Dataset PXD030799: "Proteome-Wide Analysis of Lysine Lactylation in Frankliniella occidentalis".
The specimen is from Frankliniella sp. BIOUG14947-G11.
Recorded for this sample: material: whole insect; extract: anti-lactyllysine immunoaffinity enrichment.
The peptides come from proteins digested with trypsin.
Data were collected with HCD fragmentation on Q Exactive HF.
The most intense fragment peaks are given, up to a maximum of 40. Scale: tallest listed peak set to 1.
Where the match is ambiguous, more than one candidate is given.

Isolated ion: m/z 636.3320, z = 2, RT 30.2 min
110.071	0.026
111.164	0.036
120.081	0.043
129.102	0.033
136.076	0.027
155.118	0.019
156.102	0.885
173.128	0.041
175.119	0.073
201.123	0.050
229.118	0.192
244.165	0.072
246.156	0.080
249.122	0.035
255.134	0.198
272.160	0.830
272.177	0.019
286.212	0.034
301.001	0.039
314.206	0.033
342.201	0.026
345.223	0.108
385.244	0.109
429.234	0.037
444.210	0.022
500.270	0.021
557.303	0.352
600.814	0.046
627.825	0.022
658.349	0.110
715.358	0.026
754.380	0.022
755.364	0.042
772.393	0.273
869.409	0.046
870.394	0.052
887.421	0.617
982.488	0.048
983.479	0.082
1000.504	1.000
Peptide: AK[Lactyl]LDNTPDVAR
Estimated confidence: 0.90
Lower-ranked matches: nothing close
Modifications: lactylation on K2 | Calculated mass: 1270.6517 Da | Error: -1.8 ppm | Intensity explained: 79% | Cleavages seen: 9 of 10 | From protein: Isocitrate dehydrogenase [NADP] (LOC113207798, A0A6J1SLU7) | Stretches of unproven order: P7-D8
Annotation: y(1) 175.12; internal LD-CO 201.12; internal LD 229.12; a(2) 244.17; y(2) 246.16; b(2)-NH3 255.13; b(2) 272.16; internal K[Lactyl]L-CO 286.21; internal K[Lactyl]L 314.21; y(3) 345.22; b(3) 385.24; internal K[Lactyl]LD 429.23; y(8)²⁺ 444.21; b(4) 500.27; y(5) 557.30; y(10)²⁺ 600.81; prec-NH3²⁺ 627.83; y(6) 658.35; b(6) 715.36; y(7)-H2O 754.38; y(7)-NH3 755.36; y(7) 772.39; y(8)-H2O 869.41; y(8)-NH3 870.39; y(8) 887.42; y(9)-H2O 982.49; y(9)-NH3 983.48; y(9) 1000.50